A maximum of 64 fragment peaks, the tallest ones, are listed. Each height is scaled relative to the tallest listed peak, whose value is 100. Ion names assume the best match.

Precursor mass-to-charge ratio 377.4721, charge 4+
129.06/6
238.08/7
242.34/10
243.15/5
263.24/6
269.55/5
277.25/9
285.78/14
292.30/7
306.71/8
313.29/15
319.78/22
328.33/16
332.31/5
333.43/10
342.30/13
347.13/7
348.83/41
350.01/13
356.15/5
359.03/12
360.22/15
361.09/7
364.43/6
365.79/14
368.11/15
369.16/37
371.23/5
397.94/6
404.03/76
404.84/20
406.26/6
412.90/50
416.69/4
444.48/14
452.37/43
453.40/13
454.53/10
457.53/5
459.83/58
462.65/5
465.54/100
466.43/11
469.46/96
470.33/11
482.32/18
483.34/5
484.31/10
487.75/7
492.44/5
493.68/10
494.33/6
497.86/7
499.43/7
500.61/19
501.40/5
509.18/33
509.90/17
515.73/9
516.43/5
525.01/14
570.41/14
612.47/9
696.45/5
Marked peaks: {"y1-H2O": 129.06, "b5++": 285.78, "b6-H2O++": 333.43, "b6++": 342.30, "y3": 347.13, "y6++": 348.83, "b3": 371.23, "b7++": 406.26, "y7++": 412.90, "y12+++": 465.54, "y8++": 469.46, "y4": 484.31, "b5": 570.41, "y6": 696.45}
Potential peptides:
  LKEAQIQLVHAEK [confident, 99%]
Modifications: none
Calculated monoisotopic mass: 1505.8566 Da
Bond coverage: 7 of 12
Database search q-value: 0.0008
Precursor neutral mass: 1505.859 Da
Order not shown by the fragments: K2-E3, A4-Q5, L8-V9, A11-K13

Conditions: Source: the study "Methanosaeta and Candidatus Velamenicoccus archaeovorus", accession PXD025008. Differential ultracentrifugation (10 000 S and 100 S), protein extraction, SDS-PAGE with 10 slices per lane, in-gel trypsin digestion, C18 ZipTip cleanup, Easy-nLC II nano-HPLC with LTQ Orbitrap Velos MS/MS. Recorded for this sample: run type: fraction series; organism: Methanosaeta and Candidatus Velamenicoccus archaeovorus (enrichment culture); material: cells; medium: methanogenic medium with limonene as carbon source; extract: 10 000 S pellet (10kS cells); fraction: gel slice 04. Proteolysis was carried out with trypsin. Setup: LTQ Orbitrap Velos, CID. Expect fragment mass errors of up to 0.5 m/z.